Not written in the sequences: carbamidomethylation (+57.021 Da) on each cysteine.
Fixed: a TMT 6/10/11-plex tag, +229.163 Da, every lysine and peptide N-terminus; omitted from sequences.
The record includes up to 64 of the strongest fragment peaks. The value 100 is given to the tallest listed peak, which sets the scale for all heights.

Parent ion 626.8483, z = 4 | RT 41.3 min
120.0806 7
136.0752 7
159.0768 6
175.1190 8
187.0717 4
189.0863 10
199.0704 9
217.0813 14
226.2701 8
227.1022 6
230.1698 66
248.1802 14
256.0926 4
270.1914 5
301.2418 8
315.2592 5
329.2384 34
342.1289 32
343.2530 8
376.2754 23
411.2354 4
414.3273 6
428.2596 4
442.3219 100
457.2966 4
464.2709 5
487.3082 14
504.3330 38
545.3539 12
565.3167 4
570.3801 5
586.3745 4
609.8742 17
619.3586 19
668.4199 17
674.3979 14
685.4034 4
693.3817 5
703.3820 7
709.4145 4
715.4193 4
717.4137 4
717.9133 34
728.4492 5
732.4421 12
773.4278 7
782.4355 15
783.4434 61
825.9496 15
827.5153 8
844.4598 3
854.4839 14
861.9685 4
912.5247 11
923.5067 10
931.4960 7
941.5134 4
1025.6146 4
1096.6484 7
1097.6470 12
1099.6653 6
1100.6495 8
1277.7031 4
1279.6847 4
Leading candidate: VIPEDASESEEKLDQK
Probability: 99%
PTMs: only the fixed ones | Theoretical neutral mass: 2503.3626 Da | Error: +0.6 ppm | Matched intensity: 77% | Bonds covered: 14 of 15 | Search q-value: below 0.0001 | Protein: Activity-dependent neuroprotector homeobox protein (ADNP, Q9H2P0) | Protein positions: 915-930 | Taxon: Homo sapiens | Observed mass: 2503.364 Da
Identified fragments: 376.2754 [y1], 504.3330 [y2], 619.3586 [y3], 732.4421 [y4], 545.3539 [y5^2], 609.8742 [y6^2], 674.3979 [y7^2], 717.9133 [y8^2], 782.4355 [y9^2], 825.9496 [y10^2], 329.2384 [b1], 442.3219 [b2], 668.4199 [b4], 783.4434 [b5], 854.4839 [b6], 941.5134 [b7], 487.3082 [y2-NH3], 715.4193 [y4-NH3], 773.4278 [y9-H2O^2], 923.5067 [b7-H2O], 301.2418 [a1], 414.3273 [a2], 159.0768 [int. AS], 187.0717 [int. DA], 189.0863 [int. SE-CO], 199.0704 [int. SE-H2O], 217.0813 [int. SE], 227.1022 [int. PE], 342.1289 [int. PED], 586.3745 [int. KLD], 703.3820 [int. SEEK], 230.1698 [intact tag]

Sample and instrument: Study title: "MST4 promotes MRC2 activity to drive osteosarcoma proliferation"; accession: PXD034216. Organism(s): Homo sapiens. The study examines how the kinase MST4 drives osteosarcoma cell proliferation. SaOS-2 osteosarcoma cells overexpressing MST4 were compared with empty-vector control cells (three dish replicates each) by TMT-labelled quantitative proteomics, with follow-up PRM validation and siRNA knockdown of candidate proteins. Peptides were produced with trypsin as the protease. Fragmentation was carried out by HCD, with Orbitrap Fusion as the instrument.